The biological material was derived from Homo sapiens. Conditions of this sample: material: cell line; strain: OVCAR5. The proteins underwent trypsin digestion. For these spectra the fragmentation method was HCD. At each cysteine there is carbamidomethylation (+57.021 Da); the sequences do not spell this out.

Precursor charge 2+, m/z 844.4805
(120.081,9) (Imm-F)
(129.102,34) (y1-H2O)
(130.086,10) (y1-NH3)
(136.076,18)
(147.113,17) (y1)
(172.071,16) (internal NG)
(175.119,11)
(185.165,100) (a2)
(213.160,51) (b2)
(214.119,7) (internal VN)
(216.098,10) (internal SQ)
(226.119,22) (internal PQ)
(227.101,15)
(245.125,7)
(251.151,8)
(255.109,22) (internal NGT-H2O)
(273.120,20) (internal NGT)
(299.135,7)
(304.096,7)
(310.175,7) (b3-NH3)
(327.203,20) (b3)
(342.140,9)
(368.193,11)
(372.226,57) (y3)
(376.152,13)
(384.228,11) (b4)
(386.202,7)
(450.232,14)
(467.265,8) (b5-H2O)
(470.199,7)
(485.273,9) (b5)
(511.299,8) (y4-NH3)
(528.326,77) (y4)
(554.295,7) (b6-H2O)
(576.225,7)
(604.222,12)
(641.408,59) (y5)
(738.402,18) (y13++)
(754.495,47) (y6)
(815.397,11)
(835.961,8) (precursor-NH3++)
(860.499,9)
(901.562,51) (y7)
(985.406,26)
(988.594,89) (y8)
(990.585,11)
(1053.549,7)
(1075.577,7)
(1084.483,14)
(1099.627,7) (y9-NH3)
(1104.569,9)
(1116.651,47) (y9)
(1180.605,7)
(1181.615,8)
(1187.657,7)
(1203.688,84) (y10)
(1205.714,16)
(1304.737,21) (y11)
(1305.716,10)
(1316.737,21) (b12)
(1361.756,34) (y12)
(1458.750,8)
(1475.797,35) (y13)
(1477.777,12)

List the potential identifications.
LVNGTSQSFIIRPQK (confidence 99%)

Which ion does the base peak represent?
At m/z 185.165 the ion is a2, which denotes the first 2 residues (LV), charge 1+, minus CO.

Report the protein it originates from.
Focal adhesion kinase 1 (PTK2, Q05397), residues 350 to 364.

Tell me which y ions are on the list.
y1, y3, y4, y5, y6, y7, y8, y9, y10, y11, y12 and y13.

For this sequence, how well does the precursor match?
Expected m/z 844.4781; deviation +2.8 ppm.